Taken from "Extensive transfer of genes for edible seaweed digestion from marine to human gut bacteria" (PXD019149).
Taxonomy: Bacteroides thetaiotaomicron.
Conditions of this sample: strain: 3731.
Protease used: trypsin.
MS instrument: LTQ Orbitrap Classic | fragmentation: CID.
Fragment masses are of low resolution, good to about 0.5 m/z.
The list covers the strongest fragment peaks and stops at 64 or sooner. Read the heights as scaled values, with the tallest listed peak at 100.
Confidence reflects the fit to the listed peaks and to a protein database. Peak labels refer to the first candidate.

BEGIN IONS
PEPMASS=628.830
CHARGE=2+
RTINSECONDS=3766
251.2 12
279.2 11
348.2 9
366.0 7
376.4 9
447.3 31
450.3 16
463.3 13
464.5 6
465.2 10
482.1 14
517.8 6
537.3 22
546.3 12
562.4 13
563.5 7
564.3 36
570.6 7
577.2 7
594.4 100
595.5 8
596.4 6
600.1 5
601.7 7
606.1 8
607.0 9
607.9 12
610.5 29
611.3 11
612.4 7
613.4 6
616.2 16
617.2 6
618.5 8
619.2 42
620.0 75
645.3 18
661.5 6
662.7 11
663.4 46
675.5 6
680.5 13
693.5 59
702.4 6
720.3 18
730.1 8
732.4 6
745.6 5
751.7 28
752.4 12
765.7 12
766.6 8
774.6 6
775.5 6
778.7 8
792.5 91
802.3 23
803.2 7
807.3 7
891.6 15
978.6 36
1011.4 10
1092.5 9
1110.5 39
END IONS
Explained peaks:
m/z 450.3: y(4)
m/z 537.3: y(5)
m/z 594.4: y(6)
m/z 693.5: y(7)
m/z 792.5: y(8)
m/z 891.6: y(9)
m/z 978.6: y(10)
m/z 279.2: b(2)
m/z 366.0: b(3)
m/z 465.2: b(4)
m/z 564.3: b(5)
m/z 663.4: b(6)
m/z 720.3: b(7)
m/z 807.3: b(8)
m/z 1011.4: b(10)
m/z 1110.5: b(11)
m/z 675.5: y(7)-H2O
m/z 774.6: y(8)-H2O
m/z 562.4: y(11)-H2O(2+)
m/z 348.2: b(3)-H2O
m/z 447.3: b(4)-H2O
m/z 546.3: b(5)-H2O
m/z 645.3: b(6)-H2O
m/z 702.4: b(7)-H2O
m/z 1092.5: b(11)-H2O
m/z 251.2: a(2)
m/z 620.0: precursor-H2O(2+)
m/z 595.5: y(6)+i
ID: DYSVVVGSFGVK (99%)
PTMs: none
Molecular formula: C58H89N13O18
Monoisotopic mass: 1255.6449 Da
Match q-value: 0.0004